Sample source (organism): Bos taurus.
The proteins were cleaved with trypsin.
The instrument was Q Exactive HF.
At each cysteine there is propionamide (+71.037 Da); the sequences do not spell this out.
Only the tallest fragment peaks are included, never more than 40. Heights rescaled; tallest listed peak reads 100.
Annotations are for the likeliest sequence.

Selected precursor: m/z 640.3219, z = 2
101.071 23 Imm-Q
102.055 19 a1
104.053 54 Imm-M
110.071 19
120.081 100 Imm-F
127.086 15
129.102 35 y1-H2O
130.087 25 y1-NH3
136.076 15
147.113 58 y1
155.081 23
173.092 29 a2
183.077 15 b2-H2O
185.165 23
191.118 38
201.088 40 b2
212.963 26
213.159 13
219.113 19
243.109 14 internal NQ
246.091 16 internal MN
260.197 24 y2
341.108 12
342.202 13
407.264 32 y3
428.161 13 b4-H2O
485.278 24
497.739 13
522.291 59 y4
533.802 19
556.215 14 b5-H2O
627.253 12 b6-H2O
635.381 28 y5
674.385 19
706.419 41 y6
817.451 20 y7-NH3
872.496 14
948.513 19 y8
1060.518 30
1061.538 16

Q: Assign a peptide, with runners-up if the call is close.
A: EAMNQALN[Deamidated]FIK
How sure: 99%
Lower-ranked matches: none

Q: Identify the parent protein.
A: Villin-1 (VIL1, Q3SZP7), residues 310 to 320.

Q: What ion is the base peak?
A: m/z: 120.081 | Ion: Imm-F | Description: the immonium ion of phenylalanine

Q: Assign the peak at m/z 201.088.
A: That's b2 at m/z 201.088, in other words the first 2 residues (EA), charge 1+.